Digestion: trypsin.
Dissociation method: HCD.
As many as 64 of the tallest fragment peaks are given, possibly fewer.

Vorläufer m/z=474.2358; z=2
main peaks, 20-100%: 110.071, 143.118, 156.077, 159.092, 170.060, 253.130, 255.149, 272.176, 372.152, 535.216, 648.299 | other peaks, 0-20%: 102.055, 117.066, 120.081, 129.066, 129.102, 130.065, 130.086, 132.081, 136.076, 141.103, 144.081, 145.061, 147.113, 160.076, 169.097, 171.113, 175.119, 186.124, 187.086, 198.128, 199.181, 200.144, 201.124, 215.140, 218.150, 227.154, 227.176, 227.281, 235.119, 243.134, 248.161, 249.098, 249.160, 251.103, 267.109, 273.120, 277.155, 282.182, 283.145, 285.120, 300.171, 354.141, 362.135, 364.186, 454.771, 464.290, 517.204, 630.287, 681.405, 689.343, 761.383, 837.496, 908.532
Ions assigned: 156.077: y_1 +H | 285.120: y_2 +E | 372.152: y_3 +S | 535.216: y_4 +Y | 648.299: y_5 +L | 761.383: y_6 +L | 300.171: b_2 +WL | 267.109: y_2-H2O | 354.141: y_3-H2O | 517.204: y_4-H2O | 630.287: y_5-H2O | 272.176: a_2 | 199.181: LL-CO internal | 227.176: LL internal | 249.160: LY-CO internal | 251.103: YS internal | 277.155: LY internal | 364.186: LYS internal | 102.055: E immonium | 110.071: H immonium | 136.076: Y immonium | 159.092: W immonium
Suggested sequence: WLLYSEH (high)
Molecular formula: C46H62N10O12 | Explained intensity: 51% | Backbone bonds with an ion: 6 of 6 | Cleavage: one end was not made by the enzyme | Residues the ladder does not order: none